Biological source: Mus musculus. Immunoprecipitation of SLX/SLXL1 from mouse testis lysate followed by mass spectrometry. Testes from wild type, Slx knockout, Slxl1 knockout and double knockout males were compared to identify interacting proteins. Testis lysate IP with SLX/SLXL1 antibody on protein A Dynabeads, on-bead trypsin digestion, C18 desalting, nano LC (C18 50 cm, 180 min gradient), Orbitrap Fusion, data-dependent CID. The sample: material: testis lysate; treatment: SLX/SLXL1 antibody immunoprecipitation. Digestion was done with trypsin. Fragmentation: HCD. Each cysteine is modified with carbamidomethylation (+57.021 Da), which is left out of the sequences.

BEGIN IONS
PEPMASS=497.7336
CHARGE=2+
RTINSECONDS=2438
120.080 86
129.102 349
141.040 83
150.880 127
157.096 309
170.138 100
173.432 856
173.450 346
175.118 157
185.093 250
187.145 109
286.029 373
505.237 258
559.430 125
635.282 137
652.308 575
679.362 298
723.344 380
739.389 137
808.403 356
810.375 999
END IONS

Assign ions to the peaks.
ion	m/z
y1 +R	175.118
y4 +SEN	505.237
y5 +F	652.308
y6 +A	723.344
y7 +S	810.375
b2 +SP	185.093
y5-17	635.282
a2	157.096
imm. F	120.080

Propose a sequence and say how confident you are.
SPSAFSENR
Confidence: high, 99%
Next best: none close

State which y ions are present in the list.
y1, y4, y5, y6 and y7.